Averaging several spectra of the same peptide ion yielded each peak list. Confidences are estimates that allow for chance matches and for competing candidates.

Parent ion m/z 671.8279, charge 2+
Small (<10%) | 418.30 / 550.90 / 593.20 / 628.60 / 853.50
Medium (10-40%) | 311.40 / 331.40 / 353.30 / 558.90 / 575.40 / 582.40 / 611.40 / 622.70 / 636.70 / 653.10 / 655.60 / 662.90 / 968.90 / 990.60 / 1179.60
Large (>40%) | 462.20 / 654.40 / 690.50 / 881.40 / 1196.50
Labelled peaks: 353.30 b(3); 462.20 y(4); 550.90 y(10)-H2O++; 575.40 y(5); 653.10 b(6); 662.90 p-H2O++; 690.50 y(6); 853.50 a(8); 881.40 b(8); 990.60 y(9); 1179.60 b(11)-NH3; 1196.50 b(11)
What it could be:
* Q[-17.0265]LQDGQDISDIK [high, 99%]
Molecular formula: C56H91N15O23 | Share of listed intensity explained: 63% | From protein: Midasin (mdn1, O94248) | Position in protein: 4367-4378 | Organism: Schizosaccharomyces pombe | Order taken from the database: Q1-Q3, D4-Q6, S9-I11

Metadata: The sample was sourced from Schizosaccharomyces pombe. Dissociation method: CID. Fragment m/z values are accurate only to about 0.5.